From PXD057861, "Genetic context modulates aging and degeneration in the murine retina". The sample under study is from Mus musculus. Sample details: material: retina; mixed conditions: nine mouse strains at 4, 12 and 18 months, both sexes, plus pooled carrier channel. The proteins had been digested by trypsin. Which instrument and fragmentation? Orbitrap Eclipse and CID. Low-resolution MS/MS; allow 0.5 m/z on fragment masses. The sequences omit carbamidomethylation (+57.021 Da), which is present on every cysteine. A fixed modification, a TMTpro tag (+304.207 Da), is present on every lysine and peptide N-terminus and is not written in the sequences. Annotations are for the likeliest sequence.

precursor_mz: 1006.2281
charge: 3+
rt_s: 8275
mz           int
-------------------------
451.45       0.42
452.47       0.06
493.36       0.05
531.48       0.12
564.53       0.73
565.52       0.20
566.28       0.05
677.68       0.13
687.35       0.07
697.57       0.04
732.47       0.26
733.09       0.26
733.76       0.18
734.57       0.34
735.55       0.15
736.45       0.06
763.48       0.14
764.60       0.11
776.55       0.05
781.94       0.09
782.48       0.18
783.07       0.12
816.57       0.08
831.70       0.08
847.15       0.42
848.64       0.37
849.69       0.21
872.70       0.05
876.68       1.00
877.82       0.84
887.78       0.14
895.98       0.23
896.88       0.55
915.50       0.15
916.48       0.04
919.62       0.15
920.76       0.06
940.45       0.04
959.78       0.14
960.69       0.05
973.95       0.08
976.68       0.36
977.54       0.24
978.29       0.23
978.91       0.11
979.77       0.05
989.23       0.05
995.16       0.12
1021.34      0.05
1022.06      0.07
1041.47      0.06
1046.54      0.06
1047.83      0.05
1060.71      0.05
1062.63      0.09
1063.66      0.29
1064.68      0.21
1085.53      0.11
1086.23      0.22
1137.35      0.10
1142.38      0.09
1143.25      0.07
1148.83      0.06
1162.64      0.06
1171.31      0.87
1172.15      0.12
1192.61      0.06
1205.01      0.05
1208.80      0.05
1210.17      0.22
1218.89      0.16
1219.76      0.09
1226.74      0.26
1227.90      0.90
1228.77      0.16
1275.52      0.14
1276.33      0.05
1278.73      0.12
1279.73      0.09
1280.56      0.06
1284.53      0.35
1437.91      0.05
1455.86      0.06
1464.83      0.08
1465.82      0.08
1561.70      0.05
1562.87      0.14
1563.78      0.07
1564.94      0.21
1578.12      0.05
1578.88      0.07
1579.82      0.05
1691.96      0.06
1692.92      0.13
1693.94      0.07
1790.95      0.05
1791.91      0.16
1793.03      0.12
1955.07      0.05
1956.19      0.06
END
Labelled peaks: 451.45 = y1, 564.53 = y2, 677.68 = y3, 734.57 = y4, 848.64 = y5, 919.62 = y6, 976.68 = y7, 1063.66 = y8, 1226.74 = y9, 978.91 = y16++, 531.48 = b2, 763.48 = b4, 876.68 = b5, 1060.71 = b7, 1278.73 = b9, 732.47 = b11++, 1562.87 = b12, 781.94 = b12++, 1691.96 = b13, 1790.95 = b14, 895.98 = b14++, 1021.34 = b16++, 1085.53 = b18++, 1142.38 = b19++, 831.70 = y5-NH3, 1208.80 = y9-H2O, 1437.91 = y11-NH3, 452.47 = y1 isotope, 565.52 = y2 isotope, 849.69 = y5 isotope, 920.76 = y6 isotope, 977.54 = y7 isotope, 1064.68 = y8 isotope, 1279.73 = b9 isotope, 1563.78 = b12 isotope
Rank 1: IITMLPSSMNAVEVYSGANGILK
Confidence: high, 99%
Lower-ranked matches: none found
Mods: only the fixed ones | Formula: C122[13C]14H228N28[15N]4O39S2 | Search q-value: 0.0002 | Order not fixed by the main ion series: I1-I2, T3-M4, P6-S7, S8-M9, N10-A11